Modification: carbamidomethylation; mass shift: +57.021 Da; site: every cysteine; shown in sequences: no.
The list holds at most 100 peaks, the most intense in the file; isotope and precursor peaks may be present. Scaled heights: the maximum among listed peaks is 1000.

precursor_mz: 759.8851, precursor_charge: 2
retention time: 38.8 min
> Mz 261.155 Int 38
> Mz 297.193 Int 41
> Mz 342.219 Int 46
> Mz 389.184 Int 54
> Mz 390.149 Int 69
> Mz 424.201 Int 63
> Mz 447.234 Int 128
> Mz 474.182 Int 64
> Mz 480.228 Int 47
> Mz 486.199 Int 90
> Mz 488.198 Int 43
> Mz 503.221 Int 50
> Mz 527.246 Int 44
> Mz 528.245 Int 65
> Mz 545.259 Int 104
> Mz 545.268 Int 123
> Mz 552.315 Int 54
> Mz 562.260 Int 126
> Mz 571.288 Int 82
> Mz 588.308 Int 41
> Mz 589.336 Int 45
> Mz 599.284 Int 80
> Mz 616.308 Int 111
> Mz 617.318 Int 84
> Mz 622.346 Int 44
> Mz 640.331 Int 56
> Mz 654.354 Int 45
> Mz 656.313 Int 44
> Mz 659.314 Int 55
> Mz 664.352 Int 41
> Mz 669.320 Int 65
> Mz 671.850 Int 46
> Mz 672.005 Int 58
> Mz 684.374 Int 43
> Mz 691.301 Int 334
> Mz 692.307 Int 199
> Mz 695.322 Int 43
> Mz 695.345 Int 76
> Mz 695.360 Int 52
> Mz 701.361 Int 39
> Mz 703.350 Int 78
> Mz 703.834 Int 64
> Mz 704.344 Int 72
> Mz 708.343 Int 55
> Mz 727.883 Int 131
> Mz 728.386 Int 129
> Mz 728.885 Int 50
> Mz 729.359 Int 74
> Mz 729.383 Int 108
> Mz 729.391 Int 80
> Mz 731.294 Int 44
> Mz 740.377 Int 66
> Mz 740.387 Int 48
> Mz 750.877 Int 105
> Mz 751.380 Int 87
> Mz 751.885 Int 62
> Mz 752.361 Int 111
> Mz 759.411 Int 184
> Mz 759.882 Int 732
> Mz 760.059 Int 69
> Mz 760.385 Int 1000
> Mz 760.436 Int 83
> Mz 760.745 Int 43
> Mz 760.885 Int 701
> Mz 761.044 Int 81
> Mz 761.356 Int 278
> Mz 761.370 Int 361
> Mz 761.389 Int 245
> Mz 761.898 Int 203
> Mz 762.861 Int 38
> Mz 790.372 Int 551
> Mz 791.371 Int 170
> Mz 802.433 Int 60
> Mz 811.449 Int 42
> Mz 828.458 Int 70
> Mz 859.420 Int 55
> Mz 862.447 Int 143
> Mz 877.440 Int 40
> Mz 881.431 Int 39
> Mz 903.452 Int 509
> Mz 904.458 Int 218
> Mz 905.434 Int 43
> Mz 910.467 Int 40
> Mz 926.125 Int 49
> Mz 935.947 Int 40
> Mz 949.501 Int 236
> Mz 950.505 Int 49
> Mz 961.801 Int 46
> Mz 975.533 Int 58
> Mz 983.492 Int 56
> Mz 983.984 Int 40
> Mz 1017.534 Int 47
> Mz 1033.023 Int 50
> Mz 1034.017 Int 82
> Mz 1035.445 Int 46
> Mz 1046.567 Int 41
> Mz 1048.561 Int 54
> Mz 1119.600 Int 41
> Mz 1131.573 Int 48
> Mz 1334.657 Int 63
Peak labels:
ion	m/z
y3	261.155
b4	389.184
y4	447.234
b5-NH3	486.199
b5	503.221
b6-CH4SO	552.315
y5	562.260
b6-NH3	599.284
b6	616.308
y12-NH3++	659.314
y6	691.301
y6 iso1	692.307
y13++	703.350
parent-CH4SO++	727.883
parent-CH4SO++ iso1	728.386
parent-CH4SO++ iso2	728.885
parent-CH4SO++ iso3	729.391
parent-H2O++	750.877
parent-H2O++ iso1	751.380
parent-H2O++ iso2	751.885
parent++	759.882
parent++ iso1	760.385
parent++ iso2	760.885
y7	790.372
y7 iso1	791.371
b8-NH3	811.449
b8	828.458
y8	903.452
y8 iso1	904.458
y12	1334.657
Proposed sequence: LAGM[+15.9949]NLLVEDWGGK
ID confidence: very high, 99%
PTMs: oxidation on M4 | Chemical formula: C67H107N17O21S | Calculated monoisotopic mass: 1517.7548 Da | Intensity explained: 54% | Cleavages seen: 10 of 13 | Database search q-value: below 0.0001

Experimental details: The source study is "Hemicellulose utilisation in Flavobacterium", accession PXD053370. Species sampled: Flavobacterium sp. F52. The sample: material: whole cells; medium: minimal A medium with glucose. Protein cleavage by trypsin. Instrument used: Orbitrap Fusion.